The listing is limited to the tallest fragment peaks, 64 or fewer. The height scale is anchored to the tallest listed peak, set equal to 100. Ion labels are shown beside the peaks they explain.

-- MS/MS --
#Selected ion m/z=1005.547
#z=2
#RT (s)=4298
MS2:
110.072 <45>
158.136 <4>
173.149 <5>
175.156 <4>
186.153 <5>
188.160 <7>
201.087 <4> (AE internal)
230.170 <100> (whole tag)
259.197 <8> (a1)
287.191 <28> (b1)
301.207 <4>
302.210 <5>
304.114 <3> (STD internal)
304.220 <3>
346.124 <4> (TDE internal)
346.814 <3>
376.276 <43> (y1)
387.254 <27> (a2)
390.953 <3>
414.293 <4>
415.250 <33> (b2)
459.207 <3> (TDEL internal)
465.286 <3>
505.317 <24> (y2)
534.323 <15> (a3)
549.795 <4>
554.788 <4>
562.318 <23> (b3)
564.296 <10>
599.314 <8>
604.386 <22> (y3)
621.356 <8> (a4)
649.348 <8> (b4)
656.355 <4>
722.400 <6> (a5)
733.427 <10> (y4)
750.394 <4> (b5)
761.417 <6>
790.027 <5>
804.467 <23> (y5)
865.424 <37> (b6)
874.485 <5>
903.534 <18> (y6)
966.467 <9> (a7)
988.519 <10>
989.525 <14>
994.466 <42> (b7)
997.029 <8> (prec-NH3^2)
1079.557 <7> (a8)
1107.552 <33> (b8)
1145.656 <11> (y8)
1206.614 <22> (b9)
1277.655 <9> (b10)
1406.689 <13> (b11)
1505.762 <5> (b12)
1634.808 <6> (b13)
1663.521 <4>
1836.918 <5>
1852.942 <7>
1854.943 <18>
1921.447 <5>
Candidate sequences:
1) [TMT6plex]-GQFSTDELVAEVEK[TMT6plex]: confident, 99%
Modifications: a TMT 6/10/11-plex tag on the N-terminus and a TMT 6/10/11-plex tag on K14; Bond coverage: 13 of 13; Order not fixed by the main ion series: none

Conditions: The sample under study is from Oryctolagus cuniculus. The sample: strain: New Zealand White; material: left ventricular myocardium; tmt channels: daunorubicin-treated and saline control, 3 animals each. Digestion: trypsin. Spectra were acquired by HCD fragmentation; the instrument was Q Exactive.